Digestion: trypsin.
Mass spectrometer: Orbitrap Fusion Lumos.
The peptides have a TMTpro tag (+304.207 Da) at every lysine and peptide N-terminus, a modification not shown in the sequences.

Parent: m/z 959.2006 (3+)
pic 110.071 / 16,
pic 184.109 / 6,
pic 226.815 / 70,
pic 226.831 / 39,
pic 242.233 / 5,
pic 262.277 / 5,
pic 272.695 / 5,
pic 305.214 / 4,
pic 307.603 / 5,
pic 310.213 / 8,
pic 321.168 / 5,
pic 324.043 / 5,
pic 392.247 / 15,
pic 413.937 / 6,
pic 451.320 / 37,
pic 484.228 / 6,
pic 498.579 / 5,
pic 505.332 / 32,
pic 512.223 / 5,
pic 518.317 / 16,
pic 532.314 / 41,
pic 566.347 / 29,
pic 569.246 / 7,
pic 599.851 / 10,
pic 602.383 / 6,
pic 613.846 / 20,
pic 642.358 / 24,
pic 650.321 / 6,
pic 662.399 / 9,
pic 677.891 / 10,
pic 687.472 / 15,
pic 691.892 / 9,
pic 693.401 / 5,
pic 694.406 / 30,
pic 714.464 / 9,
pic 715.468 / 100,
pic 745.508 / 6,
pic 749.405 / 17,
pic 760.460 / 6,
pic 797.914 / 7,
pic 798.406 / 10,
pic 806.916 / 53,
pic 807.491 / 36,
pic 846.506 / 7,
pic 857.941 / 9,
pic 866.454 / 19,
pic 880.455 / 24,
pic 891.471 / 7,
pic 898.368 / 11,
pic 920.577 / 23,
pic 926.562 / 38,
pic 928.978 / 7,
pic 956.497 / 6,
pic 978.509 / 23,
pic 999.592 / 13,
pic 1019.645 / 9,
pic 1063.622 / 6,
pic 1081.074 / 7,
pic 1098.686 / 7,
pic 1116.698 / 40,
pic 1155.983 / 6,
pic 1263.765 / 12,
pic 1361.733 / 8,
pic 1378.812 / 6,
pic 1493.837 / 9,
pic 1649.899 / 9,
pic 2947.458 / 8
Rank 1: SLPIPNHYGVDDFPVIIQDK (confident)
PTMs: only the fixed ones
Elemental formula: C121[13C]14H209N27[15N]4O37
Theoretical neutral mass: 2874.5777 Da
Mass error: +0.8 ppm
Observed mass: 2874.580 Da
Order taken from the database: P5-N6
Identified fragments: 110.07 (immonium H); 305.21 (whole tag); 310.21 (internal PVI); 392.25 (b1); 451.32 (y1); 505.33 (b2); 512.22 (internal PNHY); 532.31 (b7(2+)); 566.35 (y2); 569.25 (internal PNHYG); 602.38 (b3); 613.85 (b8(2+)); 642.36 (b9(2+)); 687.47 (a4); 691.89 (b10(2+)); 694.41 (y3); 715.47 (b4); 749.41 (b11(2+)); 797.91 (b12-18(2+)); 798.41 (b12-17(2+)); 806.92 (b12(2+)); 807.49 (y4); 880.46 (b13(2+)); 920.58 (y5); 926.56 (b6); 928.98 (b14(2+)); 978.51 (b15(2+)); 1019.65 (y6); 1063.62 (b7); 1081.07 (y16(2+)); 1098.69 (y7-18); 1116.70 (y7); 1263.77 (y8); 1649.90 (y12)